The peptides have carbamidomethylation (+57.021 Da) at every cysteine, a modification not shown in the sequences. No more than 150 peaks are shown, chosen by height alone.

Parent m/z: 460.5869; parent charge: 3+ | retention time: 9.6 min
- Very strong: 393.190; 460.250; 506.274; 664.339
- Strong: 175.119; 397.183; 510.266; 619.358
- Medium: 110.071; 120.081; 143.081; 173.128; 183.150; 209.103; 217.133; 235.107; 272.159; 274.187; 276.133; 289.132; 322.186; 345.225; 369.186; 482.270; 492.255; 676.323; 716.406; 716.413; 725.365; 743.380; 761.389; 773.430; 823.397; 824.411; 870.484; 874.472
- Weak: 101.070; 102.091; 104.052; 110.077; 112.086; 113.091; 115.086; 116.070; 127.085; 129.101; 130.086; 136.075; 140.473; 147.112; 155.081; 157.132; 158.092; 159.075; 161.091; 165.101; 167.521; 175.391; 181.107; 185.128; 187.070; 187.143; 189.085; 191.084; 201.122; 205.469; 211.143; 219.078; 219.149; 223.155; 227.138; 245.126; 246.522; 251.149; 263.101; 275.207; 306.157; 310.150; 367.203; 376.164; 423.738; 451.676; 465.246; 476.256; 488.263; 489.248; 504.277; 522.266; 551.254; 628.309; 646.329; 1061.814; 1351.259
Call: STAHLPGPLLSMR, 99%
Modifications: none | Chemical formula: C60H102N18O17S | Calculated monoisotopic mass: 1378.7391 Da | Bonds covered: 10 of 12 | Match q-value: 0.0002 | Precursor neutral mass: 1378.739 Da | Residues whose order the peaks leave open: S1-T2, A3-H4
Identified fragments: [(104.052, "imm. M"), (110.071, "imm. H"), (112.086, "imm. R-NH3"), (127.085, "int. PG-CO"), (155.081, "int. PG"), (158.092, "y1-NH3"), (161.091, "a2"), (173.128, "int. LS-CO"), (175.119, "y1"), (181.107, "int. AH-CO"), (183.150, "int. LP-CO"), (189.085, "b2"), (191.084, "int. SM-CO"), (201.122, "int. LS"), (209.103, "int. AH"), (211.143, "int. LP"), (219.078, "int. SM"), (223.155, "int. HL-CO"), (245.126, "y4-NH3 2+"), (251.149, "int. HL"), (289.132, "y2-NH3"), (306.157, "y2"), (310.150, "int. TAH"), (322.186, "int. AHL"), (369.186, "a4"), (376.164, "y3-NH3"), (393.190, "y3"), (397.183, "b4"), (482.270, "a5"), (488.263, "y4-H2O"), (489.248, "y4-NH3"), (492.255, "b5-H2O"), (506.274, "y4"), (510.266, "b5"), (619.358, "y5"), (646.329, "b7-H2O"), (664.339, "b7"), (716.413, "y6"), (743.380, "b8-H2O"), (761.389, "b8"), (773.430, "y7"), (870.484, "y8"), (874.472, "b9")]

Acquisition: Sample conditions: material: cells. The protease here was trypsin. Spectra were acquired on Orbitrap Fusion Lumos.